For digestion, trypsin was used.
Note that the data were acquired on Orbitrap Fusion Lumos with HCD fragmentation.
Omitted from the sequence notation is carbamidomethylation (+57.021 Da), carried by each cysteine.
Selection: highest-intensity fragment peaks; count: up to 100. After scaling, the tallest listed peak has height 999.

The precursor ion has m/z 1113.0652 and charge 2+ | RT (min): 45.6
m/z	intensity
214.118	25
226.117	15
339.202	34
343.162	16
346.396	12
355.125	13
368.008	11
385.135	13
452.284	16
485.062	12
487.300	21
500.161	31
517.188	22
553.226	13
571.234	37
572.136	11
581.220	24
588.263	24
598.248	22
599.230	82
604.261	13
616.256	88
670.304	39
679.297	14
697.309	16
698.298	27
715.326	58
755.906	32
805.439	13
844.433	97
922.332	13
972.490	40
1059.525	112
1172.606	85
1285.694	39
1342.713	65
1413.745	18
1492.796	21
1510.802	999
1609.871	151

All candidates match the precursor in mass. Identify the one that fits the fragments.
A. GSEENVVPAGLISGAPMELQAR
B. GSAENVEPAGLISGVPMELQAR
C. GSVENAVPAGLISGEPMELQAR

A fits best. For the b and y ions, the match counts are 15 for A, 2 for B and 2 for C.

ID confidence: 0.99
Fragment assignments:
m/z 1510.802: y15+
m/z 1609.871: y16+
m/z 1059.525: y10+
m/z 844.433: y7+
m/z 616.256: b6+
m/z 1172.606: y11+
m/z 599.230: b6-NH3+
m/z 1342.713: y13+
m/z 715.326: b7+
m/z 972.490: y9+
m/z 1285.694: y12+
m/z 339.202: internal PAGL
m/z 755.906: y15++
m/z 500.161: b5-NH3+
m/z 698.298: b7-NH3+
m/z 214.118: internal NV
m/z 588.263: a6+
m/z 517.188: b5+
m/z 598.248: b6-H2O+
m/z 487.300: y4+
m/z 1492.796: y15-H2O+
m/z 1413.745: y14+
m/z 343.162: internal ENV
m/z 452.284: internal PAGLI
m/z 697.309: b7-H2O+
m/z 226.117: internal PAG
m/z 385.135: b4-H2O+
m/z 805.439: y16++